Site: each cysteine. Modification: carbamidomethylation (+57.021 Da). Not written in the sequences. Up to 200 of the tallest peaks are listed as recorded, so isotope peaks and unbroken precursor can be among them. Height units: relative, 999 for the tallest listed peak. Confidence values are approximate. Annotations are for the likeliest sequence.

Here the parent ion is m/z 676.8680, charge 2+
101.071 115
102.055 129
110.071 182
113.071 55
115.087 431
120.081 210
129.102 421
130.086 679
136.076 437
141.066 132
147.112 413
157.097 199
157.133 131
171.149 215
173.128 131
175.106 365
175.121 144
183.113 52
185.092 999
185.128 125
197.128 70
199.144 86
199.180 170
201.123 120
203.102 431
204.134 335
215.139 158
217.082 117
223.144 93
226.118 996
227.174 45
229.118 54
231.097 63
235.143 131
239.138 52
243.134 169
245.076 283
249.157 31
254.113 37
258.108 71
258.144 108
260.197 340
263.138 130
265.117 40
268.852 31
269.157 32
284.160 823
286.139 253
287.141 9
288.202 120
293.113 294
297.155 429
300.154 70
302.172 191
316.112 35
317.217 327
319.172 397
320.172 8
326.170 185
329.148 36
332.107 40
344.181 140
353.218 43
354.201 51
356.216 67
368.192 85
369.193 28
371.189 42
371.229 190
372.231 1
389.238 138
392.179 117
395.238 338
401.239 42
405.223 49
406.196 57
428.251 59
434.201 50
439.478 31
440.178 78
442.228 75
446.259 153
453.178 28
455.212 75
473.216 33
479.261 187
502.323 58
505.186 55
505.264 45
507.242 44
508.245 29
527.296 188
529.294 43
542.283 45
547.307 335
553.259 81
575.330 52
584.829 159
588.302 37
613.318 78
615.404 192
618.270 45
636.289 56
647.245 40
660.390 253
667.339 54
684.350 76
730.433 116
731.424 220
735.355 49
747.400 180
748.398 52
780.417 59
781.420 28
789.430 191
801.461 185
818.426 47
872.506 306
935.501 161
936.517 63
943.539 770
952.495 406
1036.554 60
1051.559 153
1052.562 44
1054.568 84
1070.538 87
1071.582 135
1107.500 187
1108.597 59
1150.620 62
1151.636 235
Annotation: 147.11 -> y1 +K; 204.13 -> y2 +G; 317.22 -> y3 +L; 446.26 -> y4 +E; 547.31 -> y5 +T; 660.39 -> y6 +L; 789.43 -> y7 +E; 952.50 -> y8 +Y; 1051.56 -> y9 +V; 203.10 -> b2 +TT; 302.17 -> b3 +V; 401.24 -> b4 +V; 129.10 -> y1-H2O; 130.09 -> y1-NH3; 428.25 -> y4-H2O; 529.29 -> y5-H2O; 185.09 -> b2-H2O; 284.16 -> b3-H2O; 175.11 -> a2; 300.15 -> internal ELG; 326.17 -> internal ELT-H2O; 344.18 -> internal ELT; 392.18 -> internal VYE; 406.20 -> internal YEL; 505.26 -> internal VYEL; 507.24 -> internal YELT; 102.06 -> imm. E; 136.08 -> imm. Y; 508.25 -> internal YELT isotope; 1052.56 -> y9 isotope
Suggested sequence: TTVVYELTELGK, 0.99
Modifications: none
Elemental formula: C61H101N13O21
Calculated monoisotopic mass: 1351.7235 Da
Mass error: -1.5 ppm
Explained intensity: 38%
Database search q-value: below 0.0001
Precursor neutral mass: 1351.721 Da
Likely interfering peptide: GDLILSDELNHASIIDGSR [z=3] - 286.14 -> b3; 319.17 -> y3; 434.20 -> y4; 747.40 -> y7; 1070.54 -> b10

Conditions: Sample conditions: material: cell pellet. Cleaved with trypsin. MS instrument: Q Exactive.